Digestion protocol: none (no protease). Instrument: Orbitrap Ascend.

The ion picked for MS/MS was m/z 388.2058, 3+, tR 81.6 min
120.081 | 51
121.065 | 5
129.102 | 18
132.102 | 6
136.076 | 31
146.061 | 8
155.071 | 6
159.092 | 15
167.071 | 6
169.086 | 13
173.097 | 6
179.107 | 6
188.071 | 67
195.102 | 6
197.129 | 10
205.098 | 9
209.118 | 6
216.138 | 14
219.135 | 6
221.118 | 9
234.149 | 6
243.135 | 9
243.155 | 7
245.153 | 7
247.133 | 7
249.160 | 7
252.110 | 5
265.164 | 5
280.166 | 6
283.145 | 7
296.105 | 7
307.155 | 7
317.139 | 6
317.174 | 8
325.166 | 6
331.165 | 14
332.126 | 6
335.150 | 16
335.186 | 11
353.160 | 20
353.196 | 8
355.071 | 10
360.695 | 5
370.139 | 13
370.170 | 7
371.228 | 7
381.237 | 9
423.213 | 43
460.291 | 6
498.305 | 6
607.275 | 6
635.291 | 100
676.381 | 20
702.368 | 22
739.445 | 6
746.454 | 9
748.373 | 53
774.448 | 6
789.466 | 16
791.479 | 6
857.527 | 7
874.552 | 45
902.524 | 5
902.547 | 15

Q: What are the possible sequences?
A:
1) REHPDLPLW (confident, 98%)

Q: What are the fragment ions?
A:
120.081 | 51 ?
121.065 | 5 ?
129.102 | 18 ?
132.102 | 6 ?
136.076 | 31 ?
146.061 | 8 ?
155.071 | 6 ?
159.092 | 15 imm W
167.071 | 6 ?
169.086 | 13 ?
173.097 | 6 ?
179.107 | 6 ?
188.071 | 67 ?
195.102 | 6 ?
197.129 | 10 ?
205.098 | 9 y1
209.118 | 6 ?
216.138 | 14 ?
219.135 | 6 ?
221.118 | 9 ?
234.149 | 6 ?
243.135 | 9 ?
243.155 | 7 ?
245.153 | 7 ?
247.133 | 7 ?
249.160 | 7 ?
252.110 | 5 ?
265.164 | 5 ?
280.166 | 6 ?
283.145 | 7 ?
296.105 | 7 ?
307.155 | 7 ?
317.139 | 6 ?
317.174 | 8 ?
325.166 | 6 ?
331.165 | 14 ?
332.126 | 6 ?
335.150 | 16 ?
335.186 | 11 ?
353.160 | 20 ?
353.196 | 8 ?
355.071 | 10 ?
360.695 | 5 ?
370.139 | 13 ?
370.170 | 7 ?
371.228 | 7 ?
381.237 | 9 ?
423.213 | 43 b3
460.291 | 6 ?
498.305 | 6 ?
607.275 | 6 ?
635.291 | 100 b5
676.381 | 20 ?
702.368 | 22 ?
739.445 | 6 ?
746.454 | 9 ?
748.373 | 53 b6
774.448 | 6 ?
789.466 | 16 ?
791.479 | 6 ?
857.527 | 7 ?
874.552 | 45 ?
902.524 | 5 ?
902.547 | 15 ?

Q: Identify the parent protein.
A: PHD finger protein 20 (PHF20, Q9BVI0), residues 769 to 777.